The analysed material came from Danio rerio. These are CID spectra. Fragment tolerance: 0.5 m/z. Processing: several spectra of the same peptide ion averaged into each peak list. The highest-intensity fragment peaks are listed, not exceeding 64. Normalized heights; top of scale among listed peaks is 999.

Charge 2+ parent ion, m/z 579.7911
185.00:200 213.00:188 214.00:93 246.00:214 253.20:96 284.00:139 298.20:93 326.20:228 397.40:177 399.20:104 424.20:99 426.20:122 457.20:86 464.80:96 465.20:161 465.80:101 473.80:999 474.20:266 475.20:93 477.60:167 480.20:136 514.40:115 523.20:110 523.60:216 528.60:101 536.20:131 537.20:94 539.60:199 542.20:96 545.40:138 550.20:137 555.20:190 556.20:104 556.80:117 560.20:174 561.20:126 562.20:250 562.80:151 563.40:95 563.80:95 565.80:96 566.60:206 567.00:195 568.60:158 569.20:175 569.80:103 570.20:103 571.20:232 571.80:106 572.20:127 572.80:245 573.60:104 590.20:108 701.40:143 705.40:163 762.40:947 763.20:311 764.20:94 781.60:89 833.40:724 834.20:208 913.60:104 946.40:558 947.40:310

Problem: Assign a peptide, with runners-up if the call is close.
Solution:
1. IVIAGDDNDAR [secure]

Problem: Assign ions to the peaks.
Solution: 246.00 [y2], 590.20 [y5], 705.40 [y6], 762.40 [y7], 833.40 [y8], 946.40 [y9], 473.80 [y9++], 213.00 [b2], 326.20 [b3], 397.40 [b4], 569.20 [b6], 913.60 [b9], 457.20 [y4-H2O], 185.00 [a2], 298.20 [a3], 947.40 [y9 M+1]

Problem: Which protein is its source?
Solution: Mitochondrial fission factor homolog A (zgc:110130, Q503U3), residues 55 to 65.

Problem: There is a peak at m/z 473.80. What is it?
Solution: mz=473.80; ion=y9++; description=the last 9 residues (IAGDDNDAR), charge 2+

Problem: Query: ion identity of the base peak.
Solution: m/z 473.80: y9++, the last 9 residues (IAGDDNDAR), charge 2+.